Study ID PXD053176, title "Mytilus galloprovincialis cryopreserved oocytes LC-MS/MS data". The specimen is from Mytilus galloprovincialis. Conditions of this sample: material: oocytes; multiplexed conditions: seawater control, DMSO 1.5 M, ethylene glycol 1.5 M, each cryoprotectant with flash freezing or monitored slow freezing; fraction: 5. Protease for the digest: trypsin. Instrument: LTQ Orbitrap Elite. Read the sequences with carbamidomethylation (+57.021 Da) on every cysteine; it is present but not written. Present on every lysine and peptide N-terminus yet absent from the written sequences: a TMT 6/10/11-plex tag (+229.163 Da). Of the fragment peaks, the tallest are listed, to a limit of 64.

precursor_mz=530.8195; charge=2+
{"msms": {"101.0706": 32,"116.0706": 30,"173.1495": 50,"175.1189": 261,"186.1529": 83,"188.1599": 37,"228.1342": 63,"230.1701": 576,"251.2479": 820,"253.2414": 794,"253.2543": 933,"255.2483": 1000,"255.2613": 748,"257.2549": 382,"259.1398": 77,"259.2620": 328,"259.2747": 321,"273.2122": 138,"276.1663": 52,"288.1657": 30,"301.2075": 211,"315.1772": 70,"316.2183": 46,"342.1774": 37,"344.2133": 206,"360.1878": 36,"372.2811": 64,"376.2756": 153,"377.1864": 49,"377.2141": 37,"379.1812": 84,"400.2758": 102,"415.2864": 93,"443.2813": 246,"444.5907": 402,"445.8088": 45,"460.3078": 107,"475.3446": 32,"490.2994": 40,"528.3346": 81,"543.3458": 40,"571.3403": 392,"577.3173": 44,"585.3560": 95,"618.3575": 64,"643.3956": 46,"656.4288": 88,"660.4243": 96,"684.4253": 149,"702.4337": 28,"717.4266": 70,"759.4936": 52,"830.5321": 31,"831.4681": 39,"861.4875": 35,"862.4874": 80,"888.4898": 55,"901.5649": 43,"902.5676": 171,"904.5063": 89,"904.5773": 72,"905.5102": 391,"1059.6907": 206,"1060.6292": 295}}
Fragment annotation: y1 +R = 175.12 | y2 +T = 276.17 | y3 +T = 377.21 | y4 +L = 490.30 | y5 +Q = 618.36 | y6 +V = 717.43 | b1 +N = 344.21 | b2 +V = 443.28 | b3 +Q = 571.34 | b4 +L = 684.43 | y2-NH3 = 259.14 | y3-NH3 = 360.19 | a1 = 316.22 | a2 = 415.29 | a3 = 543.35 | a4 = 656.43 | precursor = 1060.63 | Q immonium = 101.07 | cleaved tag = 230.17
Leading candidate: NVQLTTR (very strong)
PTMs: only the fixed ones | Molecular formula: C42[13C]4H82N13[15N]O14 | Monoisotopic mass: 1059.6239 Da | Error: +0.5 ppm | Explained intensity: 24% | Cleavages seen: 6 of 6 | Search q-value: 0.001 | Species: Mytilus galloprovincialis | Precursor neutral mass: 1059.624 Da | Stretches of unproven order: none